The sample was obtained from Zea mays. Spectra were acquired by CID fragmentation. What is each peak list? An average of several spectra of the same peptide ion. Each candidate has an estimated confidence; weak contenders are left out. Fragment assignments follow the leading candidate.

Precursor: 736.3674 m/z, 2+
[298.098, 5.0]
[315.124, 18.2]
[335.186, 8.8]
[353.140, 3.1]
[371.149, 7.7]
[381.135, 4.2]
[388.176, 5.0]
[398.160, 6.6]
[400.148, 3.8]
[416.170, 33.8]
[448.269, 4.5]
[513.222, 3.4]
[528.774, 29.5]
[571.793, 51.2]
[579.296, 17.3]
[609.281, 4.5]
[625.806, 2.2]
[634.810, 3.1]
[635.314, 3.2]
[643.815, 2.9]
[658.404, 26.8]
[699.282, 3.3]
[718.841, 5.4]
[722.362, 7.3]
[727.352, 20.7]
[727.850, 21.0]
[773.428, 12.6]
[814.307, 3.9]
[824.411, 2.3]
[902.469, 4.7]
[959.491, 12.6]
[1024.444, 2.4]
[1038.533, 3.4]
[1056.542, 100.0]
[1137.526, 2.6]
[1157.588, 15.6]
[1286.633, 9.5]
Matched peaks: y3 (335.19) | y4 (448.27) | y6 (658.40) | y7 (773.43) | y8 (902.47) | y9 (959.49) | y10 (1056.54) | y10++ (528.77) | y11 (1157.59) | y11++ (579.30) | y12 (1286.63) | y12++ (643.82) | b3 (315.12) | b4 (416.17) | b5 (513.22) | b7 (699.28) | b8 (814.31) | b10 (1024.44) | b11 (1137.53) | y10-H2O (1038.53) | y12-H2O++ (634.81) | b3-NH3 (298.10) | b4-H2O (398.16) | a4 (388.18) | prec-H2O++ (727.35) | prec-NH3++ (727.85) | int(PGEDPL) (609.28) | y12-H2O++ isotope (635.31)
Sequences that fit:
  GQETPGEDPLLTSK	firm
PTMs: none
Explained intensity: 82%
Cleavages seen: 9 of 13
Order not shown by the fragments: G1-Q2, P9-L10, T12-K14